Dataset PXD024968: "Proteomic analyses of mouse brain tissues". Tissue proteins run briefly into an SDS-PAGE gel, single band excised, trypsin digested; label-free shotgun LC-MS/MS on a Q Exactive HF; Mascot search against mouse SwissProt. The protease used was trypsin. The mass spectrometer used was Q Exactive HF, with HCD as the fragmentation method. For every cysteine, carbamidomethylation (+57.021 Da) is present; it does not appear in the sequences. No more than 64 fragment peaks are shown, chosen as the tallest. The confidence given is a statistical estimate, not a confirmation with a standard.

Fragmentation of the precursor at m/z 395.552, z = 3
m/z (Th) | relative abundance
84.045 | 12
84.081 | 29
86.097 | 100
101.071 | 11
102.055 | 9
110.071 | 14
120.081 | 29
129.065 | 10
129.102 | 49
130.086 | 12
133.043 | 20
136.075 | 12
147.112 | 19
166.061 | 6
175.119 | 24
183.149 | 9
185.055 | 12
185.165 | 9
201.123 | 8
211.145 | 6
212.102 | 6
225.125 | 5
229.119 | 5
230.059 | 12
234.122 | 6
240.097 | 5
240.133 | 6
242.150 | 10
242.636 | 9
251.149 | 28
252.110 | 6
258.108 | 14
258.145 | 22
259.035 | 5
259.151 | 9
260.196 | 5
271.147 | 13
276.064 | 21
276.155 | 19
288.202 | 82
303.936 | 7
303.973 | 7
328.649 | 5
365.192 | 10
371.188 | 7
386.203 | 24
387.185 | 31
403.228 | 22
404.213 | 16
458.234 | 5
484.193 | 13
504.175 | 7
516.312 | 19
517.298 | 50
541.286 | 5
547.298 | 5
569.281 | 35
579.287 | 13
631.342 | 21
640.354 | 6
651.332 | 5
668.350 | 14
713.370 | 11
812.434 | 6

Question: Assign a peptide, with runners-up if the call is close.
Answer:
1) IHNFGVIQEK	high, 99%

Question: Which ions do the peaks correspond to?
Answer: imm E-H2O at 84.05, imm K-NH3 at 84.08, imm L/I at 86.10, imm Q at 101.07, imm E at 102.06, imm H at 110.07, imm F at 120.08, y1-H2O at 129.10, y1-NH3 at 130.09, y1 at 147.11, QE-H2O internal at 240.10, IQ internal at 242.15, b2 at 251.15, HN internal at 252.11, QE internal at 258.11, y2-H2O at 258.15, y4^2+ at 259.15, y2 at 276.16, b3 at 365.19, y3-H2O at 386.20, y3-NH3 at 387.19, y3 at 404.21, y4 at 517.30, a5 at 541.29, b5 at 569.28, a6 at 640.35, b6 at 668.35

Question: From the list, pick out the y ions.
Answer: y1, y2, y3 and y4.

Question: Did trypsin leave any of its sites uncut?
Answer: Zero.

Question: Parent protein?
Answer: Very long-chain specific acyl-CoA dehydrogenase, mitochondrial (Acadvl, P50544), residues 374 to 383.

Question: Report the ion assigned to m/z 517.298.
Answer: At m/z 517.298 the ion is y4, which denotes the last 4 residues (IQEK), charge 1+.